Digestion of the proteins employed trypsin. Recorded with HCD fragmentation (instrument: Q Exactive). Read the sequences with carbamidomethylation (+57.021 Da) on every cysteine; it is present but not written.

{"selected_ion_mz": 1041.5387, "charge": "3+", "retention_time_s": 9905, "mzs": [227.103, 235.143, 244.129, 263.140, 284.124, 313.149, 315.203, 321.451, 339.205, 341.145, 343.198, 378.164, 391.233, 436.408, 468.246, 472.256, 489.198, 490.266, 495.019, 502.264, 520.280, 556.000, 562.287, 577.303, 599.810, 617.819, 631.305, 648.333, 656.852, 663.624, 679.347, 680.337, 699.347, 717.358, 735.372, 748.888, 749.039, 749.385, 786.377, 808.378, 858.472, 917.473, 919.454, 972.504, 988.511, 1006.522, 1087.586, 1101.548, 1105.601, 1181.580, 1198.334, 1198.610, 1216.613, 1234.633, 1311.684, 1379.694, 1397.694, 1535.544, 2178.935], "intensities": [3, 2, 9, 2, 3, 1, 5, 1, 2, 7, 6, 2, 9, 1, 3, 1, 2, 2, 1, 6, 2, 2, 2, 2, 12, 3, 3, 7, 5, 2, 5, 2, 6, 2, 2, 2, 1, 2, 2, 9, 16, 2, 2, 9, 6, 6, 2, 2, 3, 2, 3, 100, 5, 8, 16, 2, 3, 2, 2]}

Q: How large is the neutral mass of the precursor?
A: The neutral mass is 3121.594 Da, from (m/z − 1.00728) × 3.

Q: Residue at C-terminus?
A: Lysine (K).

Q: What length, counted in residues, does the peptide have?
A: It contains 29 residues.

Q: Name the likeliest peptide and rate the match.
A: SVGVFSSASLAVEYVDSLLPENPLQEPFK 99%

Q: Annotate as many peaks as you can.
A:
227.103,internal-PE
235.143,internal-YV-CO
244.129,b3
263.140,internal-YV
315.203,a4
339.205,internal-PLQ
341.145,internal-PEN
343.198,b4
378.164,internal-YVD
391.233,y3
468.246,internal-PLQE
472.256,b5-H2O
490.266,b5
502.264,y4-H2O
520.280,y4
577.303,b6
599.810,y10²⁺
631.305,y5-NH3
648.333,y5
717.358,b8-H2O
735.372,b8
858.472,y7
917.473,b10-H2O
972.504,y8
988.511,b11-H2O
1006.522,b11
1087.586,b12-H2O
1101.548,y9
1105.601,b12
1181.580,y10-NH3
1198.610,y10
1216.613,b13-H2O
1234.633,b13
1311.684,y11
1379.694,b14-H2O
1397.694,b14

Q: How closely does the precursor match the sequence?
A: Against the calculated m/z of 1041.5359, the error is +2.7 ppm.

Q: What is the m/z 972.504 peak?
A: The m/z 972.504 peak is y8, meaning the last 8 residues (NPLQEPFK), charge 1+.